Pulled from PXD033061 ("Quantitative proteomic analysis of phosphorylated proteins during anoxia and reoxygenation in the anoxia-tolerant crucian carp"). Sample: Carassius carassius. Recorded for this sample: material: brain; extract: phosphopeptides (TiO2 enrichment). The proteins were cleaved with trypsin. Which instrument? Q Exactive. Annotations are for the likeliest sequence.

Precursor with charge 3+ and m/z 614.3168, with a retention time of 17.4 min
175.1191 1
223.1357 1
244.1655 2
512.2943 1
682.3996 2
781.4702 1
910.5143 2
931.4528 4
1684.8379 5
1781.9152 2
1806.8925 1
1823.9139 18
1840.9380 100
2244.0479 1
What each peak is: [(175.1191, "y1 +R"), (223.1357, "y3²⁺ +NR"), (1684.8379, "y14"), (512.2943, "b4"), (682.3996, "b6 +IG"), (781.4702, "b7 +V"), (910.5143, "b8 +E"), (1840.9380, "precursor")]
Top candidate: RLNQIGVENNEENRR (0.90)
Modifications: none
Elemental formula: C73H125N29O27
Monoisotopic mass: 1839.9300 Da
Intensity explained: 81%
Cleavages seen: 7 of 14
From protein: Fructose-bisphosphate aldolase (LOC113058266, A0A6P6LB01)
Measured neutral mass: 1839.929 Da
Order not shown by the fragments: L2-Q4, I5-G6, N9-E12, N13-R14